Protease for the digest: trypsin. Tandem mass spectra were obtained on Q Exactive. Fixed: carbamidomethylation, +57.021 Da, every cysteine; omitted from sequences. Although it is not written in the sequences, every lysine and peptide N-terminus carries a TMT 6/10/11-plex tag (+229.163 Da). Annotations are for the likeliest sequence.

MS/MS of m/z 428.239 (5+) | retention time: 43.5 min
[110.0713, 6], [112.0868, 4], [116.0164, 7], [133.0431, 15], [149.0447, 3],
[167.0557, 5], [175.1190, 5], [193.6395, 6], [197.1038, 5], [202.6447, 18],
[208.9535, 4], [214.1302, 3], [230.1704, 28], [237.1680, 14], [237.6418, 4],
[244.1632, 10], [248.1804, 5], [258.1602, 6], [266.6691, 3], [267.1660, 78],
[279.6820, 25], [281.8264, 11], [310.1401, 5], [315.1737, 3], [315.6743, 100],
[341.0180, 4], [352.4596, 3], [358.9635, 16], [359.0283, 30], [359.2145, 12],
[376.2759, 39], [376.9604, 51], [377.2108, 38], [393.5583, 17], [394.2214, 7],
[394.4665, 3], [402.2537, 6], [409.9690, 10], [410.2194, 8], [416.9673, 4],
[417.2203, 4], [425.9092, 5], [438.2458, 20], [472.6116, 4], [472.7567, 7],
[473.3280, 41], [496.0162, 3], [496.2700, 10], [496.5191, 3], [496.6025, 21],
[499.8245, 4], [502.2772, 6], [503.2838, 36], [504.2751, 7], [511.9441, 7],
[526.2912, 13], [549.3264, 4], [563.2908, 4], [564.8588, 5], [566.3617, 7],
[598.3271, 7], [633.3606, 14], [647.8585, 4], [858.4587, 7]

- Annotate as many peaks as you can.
  376.2759 y1
473.3280 y2
237.1680 y2^2
633.3606 y3
598.3271 y8^2
647.8585 y9^2
503.2838 y11^3
193.6395 b1^2
258.1602 b2^2
315.6743 b3^2
281.8264 b5^3
502.2772 b11^3
310.1401 int(PPD)
563.2908 int(PRPPD)
112.0868 immonium R-NH3
133.0431 immonium C(cam)
230.1704 tag ion

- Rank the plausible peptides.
  REN(+0.98)GRVPRPPDCPK - 0.98

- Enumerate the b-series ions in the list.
  b1, b2, b3, b5 and b11.

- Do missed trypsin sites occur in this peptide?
  It contains 2, located after R1 and R5.

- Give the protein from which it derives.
  Ig-like domain-containing protein (A0A8C0M9A5), residues 298 to 311; the same sequence is also encoded elsewhere (other genes: 16).

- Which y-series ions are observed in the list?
  y1, y2, y3, y8, y9 and y11.